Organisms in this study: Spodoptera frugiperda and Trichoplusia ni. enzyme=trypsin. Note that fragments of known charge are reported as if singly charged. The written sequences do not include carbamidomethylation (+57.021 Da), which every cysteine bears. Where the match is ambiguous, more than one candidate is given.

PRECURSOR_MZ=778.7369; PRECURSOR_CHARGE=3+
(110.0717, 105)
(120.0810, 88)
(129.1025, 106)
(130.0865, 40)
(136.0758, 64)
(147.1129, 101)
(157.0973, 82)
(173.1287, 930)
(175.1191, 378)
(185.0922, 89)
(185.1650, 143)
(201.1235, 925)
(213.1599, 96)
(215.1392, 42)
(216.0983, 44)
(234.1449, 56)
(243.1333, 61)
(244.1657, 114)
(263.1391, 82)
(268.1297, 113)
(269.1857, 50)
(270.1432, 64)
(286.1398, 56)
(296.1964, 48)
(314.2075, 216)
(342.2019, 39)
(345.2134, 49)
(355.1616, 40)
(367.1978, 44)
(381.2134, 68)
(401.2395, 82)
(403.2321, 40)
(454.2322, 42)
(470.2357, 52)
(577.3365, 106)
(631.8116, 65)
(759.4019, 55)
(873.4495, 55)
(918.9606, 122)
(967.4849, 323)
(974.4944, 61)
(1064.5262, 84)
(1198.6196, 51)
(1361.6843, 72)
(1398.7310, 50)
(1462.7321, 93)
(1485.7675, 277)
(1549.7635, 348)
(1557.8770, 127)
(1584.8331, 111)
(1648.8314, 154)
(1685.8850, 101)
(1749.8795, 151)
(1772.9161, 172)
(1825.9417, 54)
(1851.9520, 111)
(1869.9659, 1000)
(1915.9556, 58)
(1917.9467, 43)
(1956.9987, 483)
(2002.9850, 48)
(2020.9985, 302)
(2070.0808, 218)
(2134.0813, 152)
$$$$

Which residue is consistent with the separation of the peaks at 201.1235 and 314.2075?
The separation is 113.0840, consistent with leucine or isoleucine (L/I) at residue mass 113.0841.

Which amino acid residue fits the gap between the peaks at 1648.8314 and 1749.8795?
Peak-to-peak difference 101.0481; matches threonine (T), residue mass 101.0477.

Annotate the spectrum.
- 175.12: y1 +R
- 631.81: y11(2+)
- 1361.68: y12 +V
- 1462.73: y13 +T
- 1549.76: y14 +S
- 1648.83: y15 +V
- 1749.88: y16 +T
- 918.96: y17(2+) +S
- 967.48: y18(2+) +P
- 2021.00: y19 +S
- 2134.08: y20 +L
- 201.12: b2 +SL
- 314.21: b3 +L
- 401.24: b4 +S
- 470.24: y4-CH4SO
- 1198.62: y11-CH4SO
- 1398.73: y13-CH4SO
- 1485.77: y14-CH4SO
- 1584.83: y15-CH4SO
- 1685.89: y16-CH4SO
- 1772.92: y17-CH4SO
- 1869.97: y18-CH4SO
- 1915.96: y18-H2O
- 1957.00: y19-CH4SO
- 2002.99: y19-H2O
- 2070.08: y20-CH4SO
- 296.20: b3-H2O
- 173.13: a2
- 157.10: int SP-CO
- 185.09: int SP
- 268.13: int PST-H2O
- 286.14: int PST

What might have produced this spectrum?
* SLLSPSTVSTVSSSTPLRPM[+15.9949]DR | almost certain

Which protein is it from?
Protein HIRA (LOC118266672, A0A9R0EIE6, Spodoptera frugiperda), residues 417 to 438; the same sequence is also encoded elsewhere (other genes: 1).